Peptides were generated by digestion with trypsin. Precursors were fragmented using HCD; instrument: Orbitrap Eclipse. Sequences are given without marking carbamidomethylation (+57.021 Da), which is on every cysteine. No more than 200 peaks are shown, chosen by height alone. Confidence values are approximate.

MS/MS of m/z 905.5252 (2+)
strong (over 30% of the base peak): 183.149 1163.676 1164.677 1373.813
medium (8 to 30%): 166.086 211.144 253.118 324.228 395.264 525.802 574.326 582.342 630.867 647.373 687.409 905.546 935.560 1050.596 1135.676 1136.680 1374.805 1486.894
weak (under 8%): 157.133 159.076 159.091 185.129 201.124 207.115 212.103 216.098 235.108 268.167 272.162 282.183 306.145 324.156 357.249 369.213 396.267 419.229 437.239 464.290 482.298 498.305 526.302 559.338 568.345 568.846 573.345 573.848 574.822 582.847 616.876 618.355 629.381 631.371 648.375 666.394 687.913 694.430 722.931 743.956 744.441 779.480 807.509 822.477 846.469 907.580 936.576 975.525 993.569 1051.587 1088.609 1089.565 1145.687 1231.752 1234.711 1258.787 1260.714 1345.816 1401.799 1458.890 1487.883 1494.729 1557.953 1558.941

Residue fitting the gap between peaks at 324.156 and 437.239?
The two peaks differ by 113.083; this matches leucine or isoleucine (L/I), residue mass 113.084.

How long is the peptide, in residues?
17 amino acid residues.

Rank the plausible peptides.
1. IDLRPVLGEGLPILASF (0.99)

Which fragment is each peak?
mz,ion
157.133,int LA-CO
159.076,int AS
166.086,y1
183.149,int LP-CO
185.129,int LA
201.124,a2
211.144,int LP
235.108,y2-H2O
253.118,y2
268.167,int GLP
272.162,int LAS
306.145,y3-H2O
324.156,y3
324.228,int LPI
395.264,int PILA
396.267,int PILA iso1
419.229,y4-H2O
437.239,y4
482.298,int PILAS
498.305,b4
525.802,b10²⁺
526.302,b10²⁺ iso1
573.345,b11-H2O²⁺
573.848,b11-H2O²⁺ iso1
582.342,b11²⁺
582.847,b11²⁺ iso1
630.867,b12²⁺
631.371,b12²⁺ iso1
647.373,y6
648.375,y6 iso1
687.409,b13²⁺
687.913,b13²⁺ iso1
694.430,b6
743.956,b14²⁺
779.480,b15²⁺
807.509,b7
993.569,b9
1050.596,b10
1135.676,a11
1136.680,a11 iso1
1163.676,b11
1164.677,b11 iso1
1260.714,b12
1345.816,a13
1373.813,b13
1374.805,b13 iso1
1486.894,b14
1557.953,b15

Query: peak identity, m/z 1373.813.
The peak at m/z 1373.813 is the ion b13, which here means the first 13 residues (IDLRPVLGEGLPI), charge 1+.